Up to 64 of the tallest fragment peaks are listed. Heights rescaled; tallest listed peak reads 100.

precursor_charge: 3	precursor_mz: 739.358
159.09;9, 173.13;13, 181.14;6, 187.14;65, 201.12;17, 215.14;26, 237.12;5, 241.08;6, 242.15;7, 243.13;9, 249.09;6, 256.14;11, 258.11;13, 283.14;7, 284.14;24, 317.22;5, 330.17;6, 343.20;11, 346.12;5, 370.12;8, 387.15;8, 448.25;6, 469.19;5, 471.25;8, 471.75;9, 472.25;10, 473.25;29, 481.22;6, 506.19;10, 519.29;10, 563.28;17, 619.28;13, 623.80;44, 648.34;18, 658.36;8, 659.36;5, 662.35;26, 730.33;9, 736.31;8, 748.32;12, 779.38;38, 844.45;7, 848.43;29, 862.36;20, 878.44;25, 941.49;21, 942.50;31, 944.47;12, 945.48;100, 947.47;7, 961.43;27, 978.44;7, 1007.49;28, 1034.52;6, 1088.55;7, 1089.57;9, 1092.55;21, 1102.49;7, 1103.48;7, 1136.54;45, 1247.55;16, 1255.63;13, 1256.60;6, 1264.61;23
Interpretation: TM[Oxidation]EQLENVYFPWVSQYR[Label:13C(6)15N(4)]
Estimated confidence: 0.90
PTMs: oxidation on M2 and a heavy SILAC label on R17; Theoretical neutral mass: 2215.0284 Da; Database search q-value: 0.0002; Order taken from the database: T1-M2, E3-Q4, S14-R17
Marked peaks:
159.09;9 imm W, 173.13;13 none, 181.14;6 none, 187.14;65 none, 201.12;17 none, 215.14;26 none, 237.12;5 none, 241.08;6 none, 242.15;7 none, 243.13;9 none, 249.09;6 b2, 256.14;11 none, 258.11;13 none, 283.14;7 none, 284.14;24 none, 317.22;5 none, 330.17;6 none, 343.20;11 none, 346.12;5 none, 370.12;8 none, 387.15;8 none, 448.25;6 none, 469.19;5 none, 471.25;8 none, 471.75;9 none, 472.25;10 none, 473.25;29 y7^2+, 481.22;6 none, 506.19;10 b4, 519.29;10 none, 563.28;17 y4, 619.28;13 b5, 623.80;44 none, 648.34;18 none, 658.36;8 none, 659.36;5 none, 662.35;26 y5, 730.33;9 none, 736.31;8 none, 748.32;12 b6, 779.38;38 none, 844.45;7 none, 848.43;29 y6, 862.36;20 b7, 878.44;25 none, 941.49;21 none, 942.50;31 none, 944.47;12 none, 945.48;100 y7, 947.47;7 none, 961.43;27 b8, 978.44;7 none, 1007.49;28 none, 1034.52;6 none, 1088.55;7 none, 1089.57;9 none, 1092.55;21 y8, 1102.49;7 none, 1103.48;7 none, 1136.54;45 none, 1247.55;16 none, 1255.63;13 y9, 1256.60;6 none, 1264.61;23 none

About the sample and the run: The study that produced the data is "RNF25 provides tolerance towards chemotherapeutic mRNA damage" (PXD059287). Sample origin: Homo sapiens. Sample details: strain: HAP1; material: cells; dose: 5 µM; time: 4 hours; extract: diGly (ubiquitin remnant) peptide enrichment. Protease used: trypsin. Peptides were fragmented with HCD and the spectra were recorded on Q Exactive Plus.